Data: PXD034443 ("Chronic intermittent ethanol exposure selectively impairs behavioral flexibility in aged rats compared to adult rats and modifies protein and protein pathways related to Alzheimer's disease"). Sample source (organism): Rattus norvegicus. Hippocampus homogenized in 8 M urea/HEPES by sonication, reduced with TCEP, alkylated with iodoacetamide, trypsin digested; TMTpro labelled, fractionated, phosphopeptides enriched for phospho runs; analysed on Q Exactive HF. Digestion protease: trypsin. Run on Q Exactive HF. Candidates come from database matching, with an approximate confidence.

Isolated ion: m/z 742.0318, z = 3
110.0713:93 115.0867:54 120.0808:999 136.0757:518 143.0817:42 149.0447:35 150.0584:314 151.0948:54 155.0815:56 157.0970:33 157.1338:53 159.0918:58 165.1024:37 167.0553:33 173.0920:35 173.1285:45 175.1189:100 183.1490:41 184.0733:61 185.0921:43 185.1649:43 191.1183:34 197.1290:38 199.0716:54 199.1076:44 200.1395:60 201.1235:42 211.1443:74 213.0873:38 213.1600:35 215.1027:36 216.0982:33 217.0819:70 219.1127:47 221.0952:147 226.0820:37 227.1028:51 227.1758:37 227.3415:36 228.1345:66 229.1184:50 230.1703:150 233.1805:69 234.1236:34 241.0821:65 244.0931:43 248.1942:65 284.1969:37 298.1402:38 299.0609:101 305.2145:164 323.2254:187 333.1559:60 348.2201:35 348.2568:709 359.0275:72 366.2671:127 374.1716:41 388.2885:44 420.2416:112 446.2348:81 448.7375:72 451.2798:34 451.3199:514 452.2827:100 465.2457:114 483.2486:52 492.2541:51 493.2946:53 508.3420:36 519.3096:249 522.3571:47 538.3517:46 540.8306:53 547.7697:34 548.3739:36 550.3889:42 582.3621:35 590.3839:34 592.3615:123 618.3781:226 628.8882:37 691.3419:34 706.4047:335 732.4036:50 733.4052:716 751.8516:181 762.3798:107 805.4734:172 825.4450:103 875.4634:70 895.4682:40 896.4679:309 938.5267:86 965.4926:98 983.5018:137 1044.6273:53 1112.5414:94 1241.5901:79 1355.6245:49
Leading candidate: (tmtpro)-DVVDYSEENFAIVFAAM (confidence 99%)
Modified residues: a TMTpro tag on the N-terminus
Chemical formula: C95[13C]7H151N19[15N]2O32S
Theoretical neutral mass: 2223.0730 Da
Mass error: +0.2 ppm
Intensity explained: 41%
Cleavages seen: 11 of 16
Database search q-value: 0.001
Measured neutral mass: 2223.074 Da
Order not fixed by the main ion series: F10-A15
Assignments: 120.0808 F immonium | 136.0757 Y immonium | 150.0584 y1 | 221.0952 y2 | 284.1969 int(AIV) | 305.2145 tag ion | 333.1559 int(NFA) | 420.2416 b1 | 519.3096 b2 | 590.3839 a3 | 618.3781 b3 | 733.4052 b4 | 896.4679 b5 | 965.4926 b6-18 | 983.5018 b6 | 1112.5414 b7 | 1241.5901 b8 | 1355.6245 b9